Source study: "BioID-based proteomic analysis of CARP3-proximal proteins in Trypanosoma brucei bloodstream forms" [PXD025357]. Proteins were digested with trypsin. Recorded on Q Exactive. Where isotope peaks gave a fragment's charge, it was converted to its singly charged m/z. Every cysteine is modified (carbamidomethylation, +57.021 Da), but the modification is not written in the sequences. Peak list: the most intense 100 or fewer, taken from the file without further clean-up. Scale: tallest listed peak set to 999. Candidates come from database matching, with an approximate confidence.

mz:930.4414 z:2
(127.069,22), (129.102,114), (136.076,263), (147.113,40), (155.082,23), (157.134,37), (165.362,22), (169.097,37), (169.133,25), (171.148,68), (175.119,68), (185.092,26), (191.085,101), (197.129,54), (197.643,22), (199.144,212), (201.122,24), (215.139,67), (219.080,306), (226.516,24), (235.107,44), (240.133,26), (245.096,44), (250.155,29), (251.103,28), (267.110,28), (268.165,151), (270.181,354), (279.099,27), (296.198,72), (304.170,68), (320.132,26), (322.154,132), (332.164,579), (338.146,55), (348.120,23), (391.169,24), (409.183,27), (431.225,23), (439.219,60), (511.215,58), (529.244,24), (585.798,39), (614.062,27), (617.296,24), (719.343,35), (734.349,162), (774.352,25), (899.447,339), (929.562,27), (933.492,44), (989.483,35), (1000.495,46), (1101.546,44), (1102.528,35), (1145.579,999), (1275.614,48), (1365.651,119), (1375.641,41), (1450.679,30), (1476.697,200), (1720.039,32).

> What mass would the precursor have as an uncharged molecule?
Computed: 1858.868 Da. Method: (m/z − 1.00728) × 2.

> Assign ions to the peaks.
147.11 → y1+ +K
439.22 → y3+ +YE
899.45 → y7+
1000.50 → y8+ +T
1101.55 → y9+ +T
1365.65 → y11+ +TY
219.08 → b2+ +M(ox)A
332.16 → b3+ +I
129.10 → y1-H2O+
155.08 → b2-CH4SO+
268.17 → b3-CH4SO+
431.23 → b4-CH4SO+
191.09 → a2+
304.17 → a3+
136.08 → immonium Y

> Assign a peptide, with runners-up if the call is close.
M(ox)AIYTYTTPYTVYEK [firm]

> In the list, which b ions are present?
b2 and b3.

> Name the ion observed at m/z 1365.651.
m/z 1365.651 is y11+: the last 11 residues (TYTTPYTVYEK), charge 1+.